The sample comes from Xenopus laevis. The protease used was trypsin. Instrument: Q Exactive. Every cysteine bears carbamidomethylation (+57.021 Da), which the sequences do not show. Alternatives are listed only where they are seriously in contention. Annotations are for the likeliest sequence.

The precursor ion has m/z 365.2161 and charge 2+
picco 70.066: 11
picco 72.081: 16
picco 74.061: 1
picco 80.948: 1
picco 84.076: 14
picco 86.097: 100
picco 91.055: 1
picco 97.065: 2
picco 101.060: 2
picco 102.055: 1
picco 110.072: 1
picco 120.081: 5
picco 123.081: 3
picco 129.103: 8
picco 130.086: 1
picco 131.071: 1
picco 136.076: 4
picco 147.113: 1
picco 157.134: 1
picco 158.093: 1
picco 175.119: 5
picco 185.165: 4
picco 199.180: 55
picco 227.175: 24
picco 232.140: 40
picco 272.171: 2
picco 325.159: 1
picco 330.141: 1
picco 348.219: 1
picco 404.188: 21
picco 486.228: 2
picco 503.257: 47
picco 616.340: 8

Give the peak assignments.
175.119 y1; 232.140 y2; 404.188 y4; 503.257 y5; 616.340 y6; 227.175 b2; 158.093 y1-NH3; 330.141 y3-NH3; 486.228 y5-NH3; 199.180 a2; 72.081 imm. V; 86.097 imm. L/I

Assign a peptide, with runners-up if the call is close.
LLVGDGR
Confidence in the match: 99%

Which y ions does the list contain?
y1, y2, y4, y5 and y6.

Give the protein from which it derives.
Protein-L-isoaspartate O-methyltransferase (XELAEV_18027049mg, A0A974HJA7), residues 212 to 218; number of other genes with the same peptide: 1.